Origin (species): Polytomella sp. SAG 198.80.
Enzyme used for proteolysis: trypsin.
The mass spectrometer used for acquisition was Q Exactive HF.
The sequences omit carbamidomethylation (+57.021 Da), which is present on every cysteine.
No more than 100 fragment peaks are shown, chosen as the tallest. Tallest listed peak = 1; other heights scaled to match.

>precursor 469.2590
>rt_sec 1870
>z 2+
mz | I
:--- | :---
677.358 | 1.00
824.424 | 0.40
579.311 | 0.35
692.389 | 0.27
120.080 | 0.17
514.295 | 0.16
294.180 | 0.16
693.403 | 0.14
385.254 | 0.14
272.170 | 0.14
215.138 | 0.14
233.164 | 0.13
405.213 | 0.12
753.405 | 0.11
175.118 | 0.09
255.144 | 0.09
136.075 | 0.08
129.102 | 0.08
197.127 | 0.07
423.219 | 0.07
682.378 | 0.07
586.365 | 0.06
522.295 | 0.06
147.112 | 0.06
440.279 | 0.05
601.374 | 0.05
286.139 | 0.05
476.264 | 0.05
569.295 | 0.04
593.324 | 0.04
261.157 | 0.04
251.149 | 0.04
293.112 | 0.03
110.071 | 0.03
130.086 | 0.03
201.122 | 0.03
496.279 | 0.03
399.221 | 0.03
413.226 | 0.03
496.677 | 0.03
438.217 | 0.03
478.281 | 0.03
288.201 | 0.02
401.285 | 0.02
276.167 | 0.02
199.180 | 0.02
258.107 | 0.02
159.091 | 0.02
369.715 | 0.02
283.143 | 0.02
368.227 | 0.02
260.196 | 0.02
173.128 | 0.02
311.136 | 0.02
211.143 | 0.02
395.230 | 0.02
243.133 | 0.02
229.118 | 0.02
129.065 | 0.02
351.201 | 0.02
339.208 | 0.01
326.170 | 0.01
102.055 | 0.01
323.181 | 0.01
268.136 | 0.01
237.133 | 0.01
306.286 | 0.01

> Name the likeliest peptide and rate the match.
1) LFYELPR (prob. 99%)

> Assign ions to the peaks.
102.055: immonium E; 120.080: immonium F; 136.075: immonium Y; 175.118: y1; 211.143: internal-LP; 215.138: internal-EL-CO; 233.164: a2; 243.133: internal-EL; 255.144: y2-NH3; 261.157: b2; 272.170: y2; 283.143: internal-FY-CO; 293.112: internal-YE; 311.136: internal-FY; 368.227: y3-NH3; 385.254: y3; 496.279: y4-H2O; 514.295: y4; 677.358: y5; 824.424: y6

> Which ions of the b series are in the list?
b2.

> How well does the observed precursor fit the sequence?
m/z calculated: 469.2607. Resulting error: -3.7 ppm.

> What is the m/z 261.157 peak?
That peak, m/z 261.157, is b2: the first 2 residues (LF), charge 1+.

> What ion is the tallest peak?
mz=677.358; ion=y5; description=the last 5 residues (YELPR), charge 1+